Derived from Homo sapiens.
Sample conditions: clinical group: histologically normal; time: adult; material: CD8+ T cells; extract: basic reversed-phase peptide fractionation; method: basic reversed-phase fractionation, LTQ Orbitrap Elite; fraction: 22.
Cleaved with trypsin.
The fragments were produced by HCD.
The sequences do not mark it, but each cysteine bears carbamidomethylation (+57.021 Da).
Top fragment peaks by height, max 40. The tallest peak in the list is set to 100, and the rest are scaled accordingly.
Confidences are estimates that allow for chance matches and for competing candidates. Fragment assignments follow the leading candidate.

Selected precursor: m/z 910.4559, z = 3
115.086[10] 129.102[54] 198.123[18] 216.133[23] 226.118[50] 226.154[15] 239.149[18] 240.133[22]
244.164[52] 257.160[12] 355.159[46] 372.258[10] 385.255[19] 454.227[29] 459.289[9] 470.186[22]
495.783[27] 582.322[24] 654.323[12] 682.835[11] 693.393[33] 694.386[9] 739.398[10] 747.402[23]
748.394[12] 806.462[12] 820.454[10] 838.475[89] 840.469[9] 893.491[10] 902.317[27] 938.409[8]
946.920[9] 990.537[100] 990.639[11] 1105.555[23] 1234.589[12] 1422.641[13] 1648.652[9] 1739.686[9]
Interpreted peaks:
244.164: y2 +PK
372.258: y3 +K
459.289: y4 +S
693.393: y6 +SF
806.462: y7 +I
893.491: y8 +S
495.783: y9 2+ +P
257.160: b2 +KQ
385.255: b3 +K
739.398: b6 +PQE
838.475: b7 +V
654.323: b11 2+
682.835: b12 2+ +G
129.102: y1-H2O
226.154: y2-H2O
239.149: b2-H2O
240.133: b2-NH3
820.454: b7-H2O
1234.589: b22-H2O 2+
355.159: int. PQE
454.227: int. PQEV
470.186: int. PQEN[+0.9840]
Ranking:
  KQKPQEVPQEN[+0.9840]GMEDPSISFSKPK (moderate, 80%)
  KQKPQEVPQ[+0.9840]ENGMEDPSISFSKPK (very weak, 15%)
Species: Homo sapiens
Observed mass: 2728.346 Da